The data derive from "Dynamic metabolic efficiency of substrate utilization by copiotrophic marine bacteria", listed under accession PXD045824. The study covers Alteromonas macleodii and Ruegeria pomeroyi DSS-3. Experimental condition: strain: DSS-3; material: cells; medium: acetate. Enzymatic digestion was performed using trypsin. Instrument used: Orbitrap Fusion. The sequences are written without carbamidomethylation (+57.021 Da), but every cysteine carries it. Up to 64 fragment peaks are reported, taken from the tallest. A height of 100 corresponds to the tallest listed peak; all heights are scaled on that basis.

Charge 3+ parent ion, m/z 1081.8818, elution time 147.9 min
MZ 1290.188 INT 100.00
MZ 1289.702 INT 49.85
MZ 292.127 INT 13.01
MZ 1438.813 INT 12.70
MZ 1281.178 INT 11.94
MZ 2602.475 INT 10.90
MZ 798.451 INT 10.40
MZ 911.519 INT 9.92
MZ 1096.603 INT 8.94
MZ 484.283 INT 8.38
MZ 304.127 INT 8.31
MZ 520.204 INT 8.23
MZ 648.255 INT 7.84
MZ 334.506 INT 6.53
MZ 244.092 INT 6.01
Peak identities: 484.283 (y4); 798.451 (y8); 911.519 (y9); 1096.603 (y11); 1438.813 (y15); 1289.702 (y26(2+)); 1281.178 (y26-NH3(2+)); 304.127 (b3-H2O); 648.255 (b6-H2O); 244.092 (internal QD); 292.127 (internal YQ)
Rank 1: GTYQDTPPAPFTLGMEVAGTINALGTGVSHLK
How sure: low, 60%
Not ruled out: something else (low, 40%)